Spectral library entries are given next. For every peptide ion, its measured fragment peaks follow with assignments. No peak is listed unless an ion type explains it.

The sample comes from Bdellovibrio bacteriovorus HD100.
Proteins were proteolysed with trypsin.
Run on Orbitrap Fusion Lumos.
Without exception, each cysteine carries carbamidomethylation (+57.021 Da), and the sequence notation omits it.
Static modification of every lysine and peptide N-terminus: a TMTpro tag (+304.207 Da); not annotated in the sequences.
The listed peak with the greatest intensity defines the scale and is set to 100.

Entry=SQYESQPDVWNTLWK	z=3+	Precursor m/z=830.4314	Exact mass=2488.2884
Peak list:
  (136.075, 24) imm(Y)
  (159.091, 22) imm(W)
  (213.086, 29) PD internal
  (216.098, 13) SQ internal
  (301.129, 7) WN internal
  (305.213, 13) whole tag
  (312.155, 25) PDV internal
  (341.145, 4) QPD internal
  (384.166, 10) WNT-H2O internal
  (392.246, 7) b1
  (402.176, 6) WNT internal
  (451.319, 92) y1
  (520.304, 23) b2
  (612.278, 5) PDVWN internal
  (637.398, 100) y2
  (655.371, 5) a3
  (683.366, 23) b3
  (750.482, 25) y3
  (784.419, 4) a4
  (812.408, 30) b4
  (851.532, 12) y4
  (881.428, 6) b5-H2O
  (899.443, 21) b5
  (947.565, 3) y5-H2O
  (948.551, 6) y5-NH3
  (965.575, 12) y5
  (999.509, 9) a6
  (1009.487, 18) b6-H2O
  (1027.500, 74) b6
  (1151.653, 5) y6
  (1239.572, 18) b8
  (1321.618, 3) b9-NH3
  (1338.651, 16) b9
//
Reliability: 0.90